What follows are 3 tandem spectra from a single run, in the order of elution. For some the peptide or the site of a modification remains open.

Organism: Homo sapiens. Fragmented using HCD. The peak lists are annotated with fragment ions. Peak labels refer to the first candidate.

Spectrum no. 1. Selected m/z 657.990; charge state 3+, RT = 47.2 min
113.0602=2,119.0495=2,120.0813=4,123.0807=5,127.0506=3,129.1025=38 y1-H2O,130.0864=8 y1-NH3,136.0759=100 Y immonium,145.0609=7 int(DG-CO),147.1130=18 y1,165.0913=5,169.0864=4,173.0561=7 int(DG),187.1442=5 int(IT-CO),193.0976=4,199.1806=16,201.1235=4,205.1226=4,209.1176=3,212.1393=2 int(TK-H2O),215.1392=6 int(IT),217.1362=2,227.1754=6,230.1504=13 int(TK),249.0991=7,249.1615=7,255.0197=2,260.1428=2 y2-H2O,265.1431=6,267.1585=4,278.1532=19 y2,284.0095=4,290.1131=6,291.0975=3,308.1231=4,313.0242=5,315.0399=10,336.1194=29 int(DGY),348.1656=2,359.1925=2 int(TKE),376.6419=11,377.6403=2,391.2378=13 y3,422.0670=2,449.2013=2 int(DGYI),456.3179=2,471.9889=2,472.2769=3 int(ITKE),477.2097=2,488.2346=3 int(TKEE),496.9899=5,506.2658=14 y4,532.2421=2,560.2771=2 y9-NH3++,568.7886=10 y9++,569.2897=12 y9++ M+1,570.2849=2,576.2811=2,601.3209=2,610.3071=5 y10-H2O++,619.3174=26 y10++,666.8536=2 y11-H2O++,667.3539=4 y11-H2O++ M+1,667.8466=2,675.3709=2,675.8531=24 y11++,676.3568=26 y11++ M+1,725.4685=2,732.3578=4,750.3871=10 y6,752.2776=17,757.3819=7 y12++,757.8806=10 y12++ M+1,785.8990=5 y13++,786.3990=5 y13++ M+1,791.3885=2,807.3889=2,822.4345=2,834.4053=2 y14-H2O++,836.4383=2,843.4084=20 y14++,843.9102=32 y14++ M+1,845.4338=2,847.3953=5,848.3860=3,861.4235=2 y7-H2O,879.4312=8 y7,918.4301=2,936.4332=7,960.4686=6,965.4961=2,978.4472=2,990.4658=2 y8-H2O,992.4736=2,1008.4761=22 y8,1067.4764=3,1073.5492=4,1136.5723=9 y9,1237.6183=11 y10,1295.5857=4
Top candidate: [+43.0058]-NKDGYITKEEMLDIMK with an M+1 precursor
Estimated confidence: 75%
Other possibilities: [+43.0058]-N[+0.9840]KDGYITKEEMLDIMK (10%)
Either deamidation, or the instrument picked a heavier isotope.

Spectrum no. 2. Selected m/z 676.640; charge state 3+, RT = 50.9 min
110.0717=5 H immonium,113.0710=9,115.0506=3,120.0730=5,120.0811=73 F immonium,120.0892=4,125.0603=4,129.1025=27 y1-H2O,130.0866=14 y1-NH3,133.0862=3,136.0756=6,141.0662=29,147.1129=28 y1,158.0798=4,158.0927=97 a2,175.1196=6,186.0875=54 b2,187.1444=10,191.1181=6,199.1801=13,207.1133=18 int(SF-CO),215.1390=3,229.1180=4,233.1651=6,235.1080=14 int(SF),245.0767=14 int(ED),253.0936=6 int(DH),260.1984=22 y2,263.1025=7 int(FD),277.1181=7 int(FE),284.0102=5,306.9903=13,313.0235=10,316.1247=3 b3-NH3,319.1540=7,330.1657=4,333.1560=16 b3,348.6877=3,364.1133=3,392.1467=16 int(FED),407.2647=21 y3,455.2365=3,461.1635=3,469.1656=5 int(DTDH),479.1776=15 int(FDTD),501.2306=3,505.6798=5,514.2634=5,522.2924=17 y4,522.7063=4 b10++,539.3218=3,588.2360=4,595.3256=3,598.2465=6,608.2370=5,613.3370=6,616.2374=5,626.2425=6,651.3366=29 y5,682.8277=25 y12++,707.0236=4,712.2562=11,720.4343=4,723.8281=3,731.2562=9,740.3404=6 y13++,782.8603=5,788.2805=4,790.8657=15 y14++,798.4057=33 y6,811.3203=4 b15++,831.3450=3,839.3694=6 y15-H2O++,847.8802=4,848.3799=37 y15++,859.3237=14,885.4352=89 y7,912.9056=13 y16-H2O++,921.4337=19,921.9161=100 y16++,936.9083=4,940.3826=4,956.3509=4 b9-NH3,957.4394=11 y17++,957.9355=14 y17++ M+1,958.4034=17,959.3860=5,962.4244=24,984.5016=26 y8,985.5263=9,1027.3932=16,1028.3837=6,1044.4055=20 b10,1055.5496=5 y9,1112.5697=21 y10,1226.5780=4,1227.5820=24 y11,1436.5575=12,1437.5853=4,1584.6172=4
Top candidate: NAFDTDHN[+0.9840]GAVSFEDFIK
Estimated confidence: 99%
Theoretical neutral mass: 2026.8909 Da
Matched intensity: 70%
Bonds covered: 17 of 17
Residues the ladder does not order: none

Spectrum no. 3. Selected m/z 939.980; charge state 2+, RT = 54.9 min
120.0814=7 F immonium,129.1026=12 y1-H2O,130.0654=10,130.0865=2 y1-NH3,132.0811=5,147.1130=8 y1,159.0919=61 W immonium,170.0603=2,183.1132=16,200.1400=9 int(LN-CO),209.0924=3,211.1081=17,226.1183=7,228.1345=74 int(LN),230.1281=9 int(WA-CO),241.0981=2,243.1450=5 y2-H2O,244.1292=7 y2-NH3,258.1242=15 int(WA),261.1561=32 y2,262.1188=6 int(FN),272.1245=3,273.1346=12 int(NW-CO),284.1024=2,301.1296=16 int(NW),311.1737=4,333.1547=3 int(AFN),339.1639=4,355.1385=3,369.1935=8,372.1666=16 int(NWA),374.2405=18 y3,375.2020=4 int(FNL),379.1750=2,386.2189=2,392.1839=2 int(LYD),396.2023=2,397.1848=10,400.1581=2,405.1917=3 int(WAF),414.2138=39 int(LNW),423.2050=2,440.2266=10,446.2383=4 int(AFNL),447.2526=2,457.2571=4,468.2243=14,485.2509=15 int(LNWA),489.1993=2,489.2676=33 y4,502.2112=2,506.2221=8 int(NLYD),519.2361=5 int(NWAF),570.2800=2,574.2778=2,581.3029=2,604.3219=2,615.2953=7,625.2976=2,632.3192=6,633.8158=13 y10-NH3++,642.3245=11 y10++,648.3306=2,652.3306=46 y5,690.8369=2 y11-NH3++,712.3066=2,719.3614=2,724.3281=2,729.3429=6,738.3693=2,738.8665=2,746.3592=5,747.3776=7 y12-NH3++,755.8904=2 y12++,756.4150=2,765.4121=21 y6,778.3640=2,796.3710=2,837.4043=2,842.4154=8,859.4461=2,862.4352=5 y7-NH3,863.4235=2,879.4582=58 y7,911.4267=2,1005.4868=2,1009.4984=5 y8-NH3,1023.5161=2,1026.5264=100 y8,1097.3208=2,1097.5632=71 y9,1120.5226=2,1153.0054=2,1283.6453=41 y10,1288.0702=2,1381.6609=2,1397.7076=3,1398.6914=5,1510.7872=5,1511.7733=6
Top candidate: [-17.0265]-QEKLNWAFNLYDINK
Estimated confidence: 90%
Theoretical neutral mass: 1877.9312 Da
Matched intensity: 78%
Bonds covered: 11 of 14
Residues the ladder does not order: Q1-K3, L4-N5